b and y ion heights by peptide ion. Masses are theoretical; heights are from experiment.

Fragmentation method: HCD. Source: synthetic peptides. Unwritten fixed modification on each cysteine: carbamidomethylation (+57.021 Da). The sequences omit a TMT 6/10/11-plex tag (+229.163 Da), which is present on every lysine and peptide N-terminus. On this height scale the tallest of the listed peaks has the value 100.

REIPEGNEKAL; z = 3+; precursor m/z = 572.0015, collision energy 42
picco 132.102 int. 19 y1,
picco 193.639 int. 29 b1++,
picco 203.139 int. 13 y2,
picco 258.161 int. 100 b2++,
picco 314.703 int. 24 b3++,
picco 363.229 int. 27 b4++,
picco 386.271 int. 24 b1,
picco 427.750 int. 53 b5++,
picco 456.261 int. 26 b6++,
picco 513.282 int. 44 b7++,
picco 515.314 int. 31 b2,
picco 543.803 int. 5 y8++,
picco 560.397 int. 45 y3,
picco 577.804 int. 34 b8++,
picco 628.398 int. 21 b3,
picco 664.867 int. 3 y10++,
picco 689.440 int. 17 y4,
picco 756.433 int. 5 b9++,
picco 803.482 int. 8 y5,
picco 854.493 int. 10 b5,
picco 860.504 int. 22 y6,
picco 911.515 int. 8 b6,
picco 989.547 int. 7 y7,
picco 1025.558 int. 8 b7,
picco 1086.599 int. 9 y8,
picco 1154.600 int. 10 b8,
picco 1199.683 int. 2 y9

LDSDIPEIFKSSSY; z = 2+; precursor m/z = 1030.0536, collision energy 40
picco 343.254 int. 12 b1,
picco 458.281 int. 27 b2,
picco 545.313 int. 5 b3,
picco 660.340 int. 100 b4,
picco 773.424 int. 20 b5,
picco 800.435 int. 9 y5,
picco 801.417 int. 3 y12++,
picco 808.969 int. 3 b10++,
picco 852.485 int. 1 b11++,
picco 870.477 int. 3 b6,
picco 947.504 int. 10 y6,
picco 999.520 int. 13 b7,
picco 1060.588 int. 6 y7,
picco 1112.604 int. 5 b8,
picco 1189.630 int. 1 y8,
picco 1259.672 int. 2 b9,
picco 1286.683 int. 12 y9,
picco 1601.826 int. 1 y12

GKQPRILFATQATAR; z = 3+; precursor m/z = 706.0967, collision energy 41
picco 175.119 int. 100 y1,
picco 246.156 int. 12 y2,
picco 287.192 int. 5 b1,
picco 347.204 int. 7 y3,
picco 386.758 int. 10 b3++,
picco 418.241 int. 6 y4,
picco 513.335 int. 11 b5++,
picco 626.419 int. 8 b7++,
picco 644.450 int. 3 b2,
picco 647.347 int. 8 y6,
picco 672.891 int. 10 y12++,
picco 699.953 int. 12 b8++,
picco 718.384 int. 11 y7,
picco 735.471 int. 17 b9++,
picco 772.508 int. 19 b3,
picco 785.995 int. 17 b10++,
picco 850.025 int. 23 b11++,
picco 865.453 int. 13 y8,
picco 885.543 int. 4 b12++,
picco 978.537 int. 13 y9,
picco 1091.621 int. 10 y10

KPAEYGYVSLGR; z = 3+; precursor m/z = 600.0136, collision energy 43
picco 175.119 int. 100 y1,
picco 232.140 int. 23 y2,
picco 294.218 int. 59 b1++,
picco 342.744 int. 10 b2++,
picco 345.224 int. 18 y3,
picco 378.263 int. 31 b3++,
picco 432.257 int. 42 y4,
picco 442.784 int. 82 b4++,
picco 524.316 int. 27 b5++,
picco 531.325 int. 30 y5,
picco 552.826 int. 100 b6++,
picco 587.428 int. 42 b1,
picco 634.358 int. 36 b7++,
picco 683.892 int. 9 b8++,
picco 694.388 int. 11 y6,
picco 727.408 int. 7 b9++,
picco 751.410 int. 29 y7,
picco 755.518 int. 2 b3,
picco 812.461 int. 3 b11++,
picco 884.561 int. 4 b4,
picco 914.473 int. 29 y8,
picco 1043.516 int. 10 y9,
picco 1047.624 int. 2 b5,
picco 1104.645 int. 6 b6,
picco 1114.553 int. 8 y10,
picco 1211.605 int. 51 y11

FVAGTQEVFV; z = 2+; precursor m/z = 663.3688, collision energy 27
picco 265.155 int. 86 y2,
picco 364.223 int. 3 y3,
picco 377.239 int. 3 b1,
picco 476.307 int. 7 b2,
picco 547.344 int. 10 b3,
picco 604.366 int. 10 b4,
picco 705.413 int. 26 b5,
picco 833.472 int. 22 b6,
picco 962.514 int. 100 b7,
picco 1061.583 int. 87 b8,
picco 1208.651 int. 3 b9

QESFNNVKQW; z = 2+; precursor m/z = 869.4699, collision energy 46
picco 205.097 int. 2 y1,
picco 333.156 int. 3 y2,
picco 358.229 int. 100 b1,
picco 487.271 int. 94 b2,
picco 574.303 int. 72 b3,
picco 690.414 int. 24 y3,
picco 721.372 int. 30 b4,
picco 789.482 int. 5 y4,
picco 835.415 int. 56 b5,
picco 949.458 int. 63 b6,
picco 1017.568 int. 4 y6,
picco 1048.526 int. 14 b7

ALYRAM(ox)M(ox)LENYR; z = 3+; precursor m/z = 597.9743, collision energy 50
picco 175.119 int. 92 y1,
picco 301.207 int. 95 b1,
picco 338.182 int. 17 y2,
picco 367.232 int. 21 b4++,
picco 402.750 int. 7 b5++,
picco 414.291 int. 100 b2,
picco 452.225 int. 33 y3,
picco 476.268 int. 4 b6++,
picco 577.355 int. 39 b3,
picco 581.268 int. 17 y4,
picco 694.352 int. 15 y5

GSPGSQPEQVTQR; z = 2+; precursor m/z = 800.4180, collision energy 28
picco 175.119 int. 29 y1,
picco 287.192 int. 14 b1,
picco 303.178 int. 5 y2,
picco 374.224 int. 100 b2,
picco 404.225 int. 13 y3,
picco 503.294 int. 6 y4,
picco 528.298 int. 4 b4,
picco 613.810 int. 15 y11++,
picco 615.330 int. 11 b5,
picco 631.352 int. 40 y5,
picco 657.326 int. 8 y12++,
picco 743.389 int. 62 b6,
picco 857.448 int. 38 y7,
picco 969.484 int. 22 b8,
picco 1097.542 int. 6 b9,
picco 1196.611 int. 8 b10,
picco 1226.612 int. 34 y11,
picco 1425.717 int. 5 b12

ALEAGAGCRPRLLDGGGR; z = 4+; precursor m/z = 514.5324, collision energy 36
picco 175.119 int. 17 y1,
picco 289.162 int. 2 y3,
picco 301.207 int. 11 b1,
picco 346.183 int. 90 y4,
picco 414.291 int. 22 b2,
picco 438.567 int. 2 y12+++,
picco 456.917 int. 14 b11+++,
picco 461.210 int. 20 y5,
picco 470.770 int. 14 y9++,
picco 494.612 int. 2 b12+++,
picco 504.932 int. 23 y15+++,
picco 532.306 int. 5 b13+++,
picco 543.334 int. 47 b3,
picco 547.946 int. 3 y16+++,
picco 558.295 int. 6 b9++,
picco 570.649 int. 100 b14+++,
picco 574.294 int. 7 y6,
picco 585.641 int. 9 y17+++,
picco 589.656 int. 1 b15+++,
picco 606.821 int. 1 b10++,
picco 608.663 int. 5 b16+++,
picco 614.371 int. 10 b4,
picco 627.670 int. 9 b17+++,
picco 657.346 int. 2 y12++,
picco 671.393 int. 25 b5,
picco 687.378 int. 6 y7,
picco 692.865 int. 4 y13++,
picco 721.376 int. 2 y14++,
picco 741.414 int. 4 b12++,
picco 742.430 int. 6 b6,
picco 756.894 int. 1 y15++,
picco 799.451 int. 3 b7,
picco 821.416 int. 2 y16++

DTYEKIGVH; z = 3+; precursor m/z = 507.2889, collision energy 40
picco 156.077 int. 100 y1,
picco 255.145 int. 6 y2,
picco 312.167 int. 5 y3,
picco 345.197 int. 10 b1,
picco 425.251 int. 1 y4,
picco 446.245 int. 10 b2,
picco 548.308 int. 52 b5++,
picco 604.850 int. 16 b6++,
picco 609.308 int. 8 b3,
picco 633.361 int. 57 b7++,
picco 682.895 int. 5 b8++,
picco 738.351 int. 9 b4

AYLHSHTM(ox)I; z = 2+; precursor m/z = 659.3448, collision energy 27
picco 380.185 int. 41 y3,
picco 464.271 int. 13 b2,
picco 469.756 int. 46 b6++,
picco 517.244 int. 26 y4,
picco 520.280 int. 92 b7++,
picco 577.355 int. 20 b3,
picco 593.797 int. 100 b8++,
picco 604.276 int. 31 y5,
picco 714.414 int. 57 b4,
picco 741.335 int. 11 y6,
picco 801.446 int. 47 b5,
picco 938.505 int. 35 b6